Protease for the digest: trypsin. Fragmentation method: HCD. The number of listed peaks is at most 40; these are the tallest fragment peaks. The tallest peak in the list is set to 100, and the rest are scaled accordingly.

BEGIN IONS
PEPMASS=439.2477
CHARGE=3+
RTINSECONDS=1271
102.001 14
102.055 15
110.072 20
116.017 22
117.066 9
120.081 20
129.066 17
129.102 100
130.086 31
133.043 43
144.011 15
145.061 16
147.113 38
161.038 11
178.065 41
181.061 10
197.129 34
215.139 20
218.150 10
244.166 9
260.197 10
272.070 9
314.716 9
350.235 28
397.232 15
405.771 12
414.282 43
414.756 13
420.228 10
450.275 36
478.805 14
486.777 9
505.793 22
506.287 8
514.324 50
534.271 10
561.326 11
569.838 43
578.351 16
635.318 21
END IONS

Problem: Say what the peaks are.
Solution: 102.055 is imm(E), 129.102 is y1-H2O, 130.086 is y1-NH3, 133.043 is a1, 147.113 is y1, 218.150 is y2, 272.070 is b2-NH3, 405.771 is y7-NH3++, 414.282 is y7++, 478.805 is y8++, 514.324 is y9++, 569.838 is y10-NH3++, 578.351 is y10++

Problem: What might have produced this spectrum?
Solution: C[+57.0215]QAEARLLRAK
Match confidence: confident, 99%

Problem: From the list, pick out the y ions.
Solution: y1, y2, y7, y8, y9 and y10.

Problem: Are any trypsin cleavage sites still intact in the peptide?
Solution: Missed cleavage count: 2; located after R6 and R9.